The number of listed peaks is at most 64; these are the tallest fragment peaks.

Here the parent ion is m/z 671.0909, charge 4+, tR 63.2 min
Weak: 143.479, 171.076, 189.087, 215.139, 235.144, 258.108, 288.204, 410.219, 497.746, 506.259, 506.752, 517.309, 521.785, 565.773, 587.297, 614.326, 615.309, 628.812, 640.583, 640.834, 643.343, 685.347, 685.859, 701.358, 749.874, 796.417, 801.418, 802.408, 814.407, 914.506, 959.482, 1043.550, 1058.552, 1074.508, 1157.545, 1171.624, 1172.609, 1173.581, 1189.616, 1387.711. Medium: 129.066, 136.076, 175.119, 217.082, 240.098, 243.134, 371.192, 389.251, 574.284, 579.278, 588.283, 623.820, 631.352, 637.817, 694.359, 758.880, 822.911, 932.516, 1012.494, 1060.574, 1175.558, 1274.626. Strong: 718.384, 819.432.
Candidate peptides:
1) TDSLSM[Carbamidomethyl]PSIQYVLEQLTSNQTLR	40%
2) [Carbamidomethyl]-TDSLSMPSIQYVLEQLTSNQTLR	15%
3) TDSLSMPSIQYVLE[Carbamidomethyl]QLTSNQTLR	10%
4) TD[Carbamidomethyl]SLSMPSIQYVLEQLTSNQTLR	5%
The site of the modification is ambiguous.
Fragment ions (top candidate): y7+ at 819.432, y6+ at 718.384, y8+ at 932.516, Y immonium at 136.076, y5+ at 631.352, int(LE) at 243.134, y9+ at 1060.574, int(EQ-H2O) at 240.098, int(LEQ) at 371.192, y1+ at 175.119, y3+ at 389.251, b2+ at 217.082, y10+ at 1189.616, a2+ at 189.087, y9-H2O++ at 521.785, y7-NH3+ at 802.408, int(LT) at 215.139, y4+ at 517.309, int(EQ) at 258.108, y9-NH3+ at 1043.550, y8-H2O+ at 914.506, y2+ at 288.204, y7-H2O+ at 801.418, y7++ at 410.219, y5-NH3+ at 614.326, y6-NH3+ at 701.358, y11-NH3++ at 643.343

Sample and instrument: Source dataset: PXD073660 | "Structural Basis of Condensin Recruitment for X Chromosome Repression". The sample originates from Caenorhabditis elegans. Conditions of this sample: treatment: BS3 cross-linking; dose: 0.5 mM BS3; extract: in-gel trypsin digest of cross-linked bands. Proteins were subjected to digestion with trypsin. Acquired on Orbitrap Ascend.